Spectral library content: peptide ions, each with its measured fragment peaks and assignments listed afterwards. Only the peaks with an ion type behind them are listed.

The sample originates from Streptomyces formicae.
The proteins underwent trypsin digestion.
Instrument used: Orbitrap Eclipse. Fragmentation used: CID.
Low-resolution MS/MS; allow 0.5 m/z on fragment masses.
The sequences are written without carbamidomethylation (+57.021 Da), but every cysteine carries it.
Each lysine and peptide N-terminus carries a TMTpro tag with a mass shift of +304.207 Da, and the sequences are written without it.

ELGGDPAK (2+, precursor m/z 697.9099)
	434.20 : 11.5 <b1+>
	451.31 : 10.9 <y1+>
	547.31 : 7.7 <b2+>
	604.38 : 2.9 <b3+>
	619.40 : 98.5 <y3+>
	620.35 : 9.2 <y3+ isotope>
	688.89 : 8.8 <prec-H2O++>
	776.41 : 100.0 <b5+>
	777.38 : 10.6 <b5+ isotope>
	848.50 : 7.1 <y6+>
	944.46 : 4.9 <b7+>
	961.52 : 11.3 <y7+>
	962.53 : 2.2 <y7+ isotope>
Reliability: 99%

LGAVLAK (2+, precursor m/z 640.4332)
	390.32 : 19.2 <a1+>
	418.30 : 65.0 <b1+>
	451.33 : 82.5 <y1+>
	475.38 : 17.5 <b2+>
	522.39 : 76.8 <y2+>
	546.35 : 61.6 <b3+>
	631.43 : 81.9 <prec-H2O++>
	635.39 : 23.8 <y3+>
	645.48 : 30.0 <b4+>
	734.51 : 29.0 <y4+>
	758.51 : 61.3 <b5+>
	829.57 : 49.1 <b6+>
	862.66 : 100.0 <y6+>
Reliability: 99%

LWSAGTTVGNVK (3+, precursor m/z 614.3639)
	451.36 : 100.0 <y1+>
	452.34 : 27.2 <y1+ isotope>
	550.42 : 15.7 <y2+>
	561.27 : 19.7 <b8++>
	589.79 : 11.5 <b9++>
	664.52 : 8.7 <y3+>
	695.88 : 72.1 <b11++>
	704.42 : 13.3 <y4-NH3+>
	705.40 : 7.9 <y4-NH3+ isotope>
	721.49 : 35.0 <y4+>
	722.49 : 15.9 <y4+ isotope>
	820.55 : 4.4 <y5+>
Reliability: 99%

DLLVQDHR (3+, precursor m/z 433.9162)
	156.53 : 4.9 <y2++>
	175.12 : 4.9 <y1+>
	269.07 : 9.4 <y4-H2O++>
	278.04 : 10.7 <y4++>
	312.14 : 26.7 <y2+>
	323.72 : 6.2 <b3++>
	327.67 : 34.9 <y5++>
	373.13 : 6.5 <b4++>
	420.22 : 17.6 <b1+>
	427.21 : 18.3 <y3+>
	427.88 : 14.2 <prec-H2O+++>
	533.33 : 58.4 <b2+>
	534.38 : 27.8 <b2+ isotope>
	538.24 : 7.2 <y4-NH3+>
	555.29 : 82.7 <y4+>
	556.24 : 39.7 <y4+ isotope>
	646.40 : 100.0 <b3+>
	647.41 : 54.0 <b3+ isotope>
	654.31 : 31.4 <y5+>
	745.45 : 15.6 <b4+>
	746.41 : 9.0 <b4+ isotope>
Reliability: 99%

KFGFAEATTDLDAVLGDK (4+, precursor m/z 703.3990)
	451.29 : 23.0 <y1+>
	566.34 : 34.0 <y2+>
	605.40 : 8.3 <y3-H2O+>
	623.40 : 100.0 <y3+>
	624.33 : 19.6 <y3+ isotope>
	680.53 : 9.0 <b7++>
	736.42 : 20.7 <y4+>
	838.97 : 7.9 <b10++>
	988.47 : 31.5 <b13++>
Reliability: 99%